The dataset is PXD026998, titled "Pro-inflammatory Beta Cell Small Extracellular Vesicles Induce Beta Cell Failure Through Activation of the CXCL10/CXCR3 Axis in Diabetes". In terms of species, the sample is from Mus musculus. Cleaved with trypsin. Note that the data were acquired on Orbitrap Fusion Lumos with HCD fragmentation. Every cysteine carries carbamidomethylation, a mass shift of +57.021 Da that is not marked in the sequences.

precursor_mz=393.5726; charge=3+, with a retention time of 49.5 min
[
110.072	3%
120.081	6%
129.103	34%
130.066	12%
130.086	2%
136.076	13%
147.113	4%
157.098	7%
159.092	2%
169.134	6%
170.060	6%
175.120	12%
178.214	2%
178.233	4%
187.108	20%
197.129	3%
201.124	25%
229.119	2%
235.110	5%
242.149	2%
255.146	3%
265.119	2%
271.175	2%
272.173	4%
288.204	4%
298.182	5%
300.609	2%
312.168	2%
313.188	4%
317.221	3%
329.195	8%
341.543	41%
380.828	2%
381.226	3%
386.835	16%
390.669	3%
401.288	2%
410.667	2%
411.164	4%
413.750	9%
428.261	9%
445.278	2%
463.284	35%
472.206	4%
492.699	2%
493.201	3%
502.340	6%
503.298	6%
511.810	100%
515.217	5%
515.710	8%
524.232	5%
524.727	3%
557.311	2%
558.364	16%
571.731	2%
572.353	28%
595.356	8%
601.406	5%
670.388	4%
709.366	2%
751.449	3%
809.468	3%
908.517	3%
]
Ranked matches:
- GVPVRLEVGPR	99%
Chemical formula: C52H91N17O14
Calculated monoisotopic mass: 1177.6931 Da
Backbone bonds with an ion: 9 of 10
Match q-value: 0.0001
Peak annotations: 129.10 is a2, 157.10 is b2, 169.13 is internal-VP-CO, 175.12 is y1, 197.13 is internal-VP, 201.12 is internal-EV-CO, 229.12 is internal-EV, 255.15 is y2-NH3, 272.17 is y2, 312.17 is y3-NH3, 329.20 is y3, 341.54 is y9+++, 413.75 is y7++, 428.26 is y4, 463.28 is y8++, 503.30 is y9-NH3++, 511.81 is y9++, 557.31 is y5, 595.36 is internal-PVRLE, 670.39 is y6, 751.45 is b7, 809.47 is y7-NH3